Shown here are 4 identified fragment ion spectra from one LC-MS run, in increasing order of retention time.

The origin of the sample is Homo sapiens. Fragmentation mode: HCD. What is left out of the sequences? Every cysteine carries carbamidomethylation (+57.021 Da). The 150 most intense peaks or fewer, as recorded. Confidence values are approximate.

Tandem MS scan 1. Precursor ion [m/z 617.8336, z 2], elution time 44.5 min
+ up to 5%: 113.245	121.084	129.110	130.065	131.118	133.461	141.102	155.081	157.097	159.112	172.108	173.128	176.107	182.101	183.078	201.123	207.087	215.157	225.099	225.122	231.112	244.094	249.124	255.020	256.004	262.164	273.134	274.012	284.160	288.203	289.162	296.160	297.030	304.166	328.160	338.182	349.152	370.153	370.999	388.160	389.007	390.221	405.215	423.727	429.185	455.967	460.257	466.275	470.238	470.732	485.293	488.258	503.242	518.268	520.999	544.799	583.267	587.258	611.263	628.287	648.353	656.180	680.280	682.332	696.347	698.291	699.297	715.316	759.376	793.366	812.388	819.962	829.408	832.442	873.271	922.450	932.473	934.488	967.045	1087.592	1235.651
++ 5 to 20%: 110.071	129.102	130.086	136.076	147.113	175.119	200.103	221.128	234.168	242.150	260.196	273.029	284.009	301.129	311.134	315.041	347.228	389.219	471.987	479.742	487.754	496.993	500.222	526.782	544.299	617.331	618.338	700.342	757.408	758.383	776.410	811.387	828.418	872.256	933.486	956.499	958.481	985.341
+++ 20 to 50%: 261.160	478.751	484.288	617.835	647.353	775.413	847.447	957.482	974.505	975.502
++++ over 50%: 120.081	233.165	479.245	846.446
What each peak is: 147.113 -> y1+ +K, 260.196 -> y2+ +L, 347.228 -> y3+ +S, 484.288 -> y4+ +H, 647.353 -> y5+ +Y, 775.413 -> y6+ +Q, 846.446 -> y7+ +A, 423.727 -> y7++, 974.505 -> y8+ +Q, 487.754 -> y8++, 1087.592 -> y9+ +L, 544.299 -> y9++, 261.160 -> b2+ +FL, 389.219 -> b3+ +Q, 460.257 -> b4+ +A, 129.102 -> y1-H2O+, 130.086 -> y1-NH3+, 466.275 -> y4-H2O+, 757.408 -> y6-H2O+, 758.383 -> y6-NH3+, 956.499 -> y8-H2O+, 957.482 -> y8-NH3+, 478.751 -> y8-H2O++, 479.245 -> y8-NH3++, 233.165 -> a2+, 617.835 -> precursor++, 172.108 -> QA-CO internal, 173.128 -> SL-CO internal, 200.103 -> QA internal, 201.123 -> SL internal, 207.087 -> HS-H2O internal, 225.099 -> HS internal, 242.150 -> LQ internal, 273.134 -> YH-CO internal, 301.129 -> YH internal, 328.160 -> QAQ internal, 338.182 -> HSL internal, 370.153 -> YHS-H2O internal, 388.160 -> YHS internal, 500.222 -> AQYH internal, 110.071 -> H immonium, 120.081 -> F immonium, 136.076 -> Y immonium, 121.084 -> F immonium 13C, 234.168 -> a2+ 13C, 262.164 -> b2+ 13C, 390.221 -> b3+ 13C, 479.742 -> y8-NH3++ 13C, 485.293 -> y4+ 13C, 488.258 -> y8++ 13C, 544.799 -> y9++ 13C, 618.338 -> precursor++ 13C, 648.353 -> y5+ 13C, 776.410 -> y6+ 13C, 847.447 -> y7+ 13C, 958.481 -> y8-NH3+ 13C, 975.502 -> y8+ 13C
Leading candidate: FLQAQYHSLK - very strong
Molecular formula: C58H87N15O15

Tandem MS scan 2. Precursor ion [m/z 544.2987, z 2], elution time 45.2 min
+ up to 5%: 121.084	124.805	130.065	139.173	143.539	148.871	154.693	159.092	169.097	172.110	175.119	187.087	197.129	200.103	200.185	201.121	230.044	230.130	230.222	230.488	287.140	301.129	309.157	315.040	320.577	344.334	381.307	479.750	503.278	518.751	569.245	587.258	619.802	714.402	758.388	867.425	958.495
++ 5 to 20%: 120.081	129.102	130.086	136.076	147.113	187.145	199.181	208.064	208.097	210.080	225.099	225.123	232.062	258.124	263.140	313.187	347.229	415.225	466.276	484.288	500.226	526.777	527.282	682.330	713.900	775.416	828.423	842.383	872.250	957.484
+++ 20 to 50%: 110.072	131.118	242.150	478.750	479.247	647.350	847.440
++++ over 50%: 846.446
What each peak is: 147.113 -> y1+ +K, 347.229 -> y3+ +SL, 484.288 -> y4+ +H, 647.350 -> y5+ +Y, 775.416 -> y6+ +Q, 846.446 -> y7+ +A, 242.150 -> b2+ +LQ, 313.187 -> b3+ +A, 129.102 -> y1-H2O+, 130.086 -> y1-NH3+, 466.276 -> y4-H2O+, 758.388 -> y6-NH3+, 957.484 -> y8-NH3+, 478.750 -> y8-H2O++, 479.247 -> y8-NH3++, 225.123 -> b2-NH3+, 172.110 -> QA-CO internal, 200.103 -> QA internal, 201.121 -> SL internal, 225.099 -> HS internal, 301.129 -> YH internal, 500.226 -> AQYH internal, 110.072 -> H immonium, 136.076 -> Y immonium, 479.750 -> y8-NH3++ 13C, 958.495 -> y8-NH3+ 13C
Leading candidate: LQAQYHSLK - very strong
Molecular formula: C49H78N14O14

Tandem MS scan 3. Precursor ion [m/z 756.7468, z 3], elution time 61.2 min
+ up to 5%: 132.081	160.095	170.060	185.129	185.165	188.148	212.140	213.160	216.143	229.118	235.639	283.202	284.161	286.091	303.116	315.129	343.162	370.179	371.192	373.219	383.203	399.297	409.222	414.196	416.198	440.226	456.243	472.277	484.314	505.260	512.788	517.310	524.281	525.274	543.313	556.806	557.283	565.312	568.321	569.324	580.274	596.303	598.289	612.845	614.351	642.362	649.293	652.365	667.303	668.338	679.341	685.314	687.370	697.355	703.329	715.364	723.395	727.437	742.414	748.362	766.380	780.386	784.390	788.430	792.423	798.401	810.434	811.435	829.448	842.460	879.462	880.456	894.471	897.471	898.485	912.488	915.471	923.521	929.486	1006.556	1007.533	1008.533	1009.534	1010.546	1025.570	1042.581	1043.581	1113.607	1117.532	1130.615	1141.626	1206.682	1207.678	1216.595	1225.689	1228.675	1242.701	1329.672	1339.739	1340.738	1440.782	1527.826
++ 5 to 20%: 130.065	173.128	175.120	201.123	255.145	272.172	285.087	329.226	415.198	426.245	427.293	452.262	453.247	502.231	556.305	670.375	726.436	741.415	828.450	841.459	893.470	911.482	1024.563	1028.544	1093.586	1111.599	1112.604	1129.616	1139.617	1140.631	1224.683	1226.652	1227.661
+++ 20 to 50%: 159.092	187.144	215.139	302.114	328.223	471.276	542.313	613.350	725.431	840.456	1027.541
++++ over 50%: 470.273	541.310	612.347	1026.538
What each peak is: 175.120 -> y1+ +R, 272.172 -> y2+ +P, 373.219 -> y3+ +T, 470.273 -> y4+ +P, 235.639 -> y4++, 541.310 -> y5+ +A, 612.347 -> y6+ +A, 725.431 -> y7+ +L, 840.456 -> y8+ +D, 1026.538 -> y9+ +W, 1139.617 -> y10+ +I, 1226.652 -> y11+ +S, 1339.739 -> y12+ +L, 1440.782 -> y13+ +T, 1527.826 -> y14+ +S, 215.139 -> b2+ +TL, 328.223 -> b3+ +I, 427.293 -> b4+ +V, 484.314 -> b5+ +G, 670.375 -> b7+ +GE, 741.415 -> b8+ +A, 828.450 -> b9+ +S, 929.486 -> b10+ +T, 1042.581 -> b11+ +L, 1129.616 -> b12+ +S, 1242.701 -> b13+ +I, 255.145 -> y2-NH3+, 452.262 -> y4-H2O+, 453.247 -> y4-NH3+, 524.281 -> y5-NH3+, 1008.533 -> y9-H2O+, 505.260 -> y9-NH3++, 652.365 -> b7-H2O+, 723.395 -> b8-H2O+, 810.434 -> b9-H2O+, 911.482 -> b10-H2O+, 1024.563 -> b11-H2O+, 1111.599 -> b12-H2O+, 1224.683 -> b13-H2O+, 187.144 -> a2+, 399.297 -> a4+, 173.128 -> LS-CO internal, 185.129 -> LA internal, 185.165 -> IV-CO internal, 201.123 -> LS internal, 213.160 -> IV internal, 229.118 -> DL internal, 302.114 -> WD internal, 315.129 -> GGEA internal, 343.162 -> VGGE internal, 371.192 -> DLAA internal, 415.198 -> IWD internal, 502.231 -> SIWD internal, 159.092 -> W immonium, 160.095 -> W immonium 13C, 188.148 -> a2+ 13C, 216.143 -> b2+ 13C, 303.116 -> WD internal 13C, 329.226 -> b3+ 13C, 416.198 -> IWD internal 13C, 471.276 -> y4+ 13C, 472.277 -> y4+ 13C2, 542.313 -> y5+ 13C, 543.313 -> y5+ 13C2, 613.350 -> y6+ 13C, 614.351 -> y6+ 13C2, 726.436 -> y7+ 13C, 727.437 -> y7+ 13C2, 742.414 -> b8+ 13C, 811.435 -> b9-H2O+ 13C, 829.448 -> b9+ 13C, 841.459 -> y8+ 13C, 842.460 -> y8+ 13C2, 912.488 -> b10-H2O+ 13C, 1009.534 -> y9-H2O+ 13C, 1010.546 -> y9-H2O+ 13C2, 1025.570 -> b11-H2O+ 13C, 1027.541 -> y9+ 13C, 1028.544 -> y9+ 13C2, 1043.581 -> b11+ 13C, 1112.604 -> b12-H2O+ 13C, 1113.607 -> b12-H2O+ 13C2, 1130.615 -> b12+ 13C, 1225.689 -> b13-H2O+ 13C, 1227.661 -> y11+ 13C, 1228.675 -> y11+ 13C2, 1340.738 -> y12+ 13C
Leading candidate: TLIVGGEASTLSIWDLAAPTPR - very strong
Molecular formula: C102H166N26O32

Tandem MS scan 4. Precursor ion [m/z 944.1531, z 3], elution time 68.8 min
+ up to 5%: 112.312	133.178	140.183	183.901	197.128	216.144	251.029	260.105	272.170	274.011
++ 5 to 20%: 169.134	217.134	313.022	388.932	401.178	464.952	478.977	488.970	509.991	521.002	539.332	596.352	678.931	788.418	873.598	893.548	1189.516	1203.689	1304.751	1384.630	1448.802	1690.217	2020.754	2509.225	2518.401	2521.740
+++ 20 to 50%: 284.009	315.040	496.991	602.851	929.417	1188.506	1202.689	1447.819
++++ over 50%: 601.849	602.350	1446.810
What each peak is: 272.170 -> y2+ +PR, 539.332 -> y5+ +PGI, 596.352 -> y6+ +G, 893.548 -> y9+ +ALI, 1202.689 -> y12+ +PPD, 601.849 -> y12++, 1446.810 -> y14+ +PF, 401.178 -> b8++, 929.417 -> b9+ +Q, 1188.506 -> b11+ +MQ, 1384.630 -> b13+ +PV, 169.134 -> PV-CO internal, 197.128 -> PV internal, 260.105 -> QM internal, 602.350 -> y12++ 13C, 602.851 -> y12++ 13C2, 1189.516 -> b11+ 13C, 1203.689 -> y12+ 13C, 1447.819 -> y14+ 13C
Leading candidate: SFHVSADGQMQPVPFPPDALIGPGIPR - strong
Molecular formula: C129H196N34O36S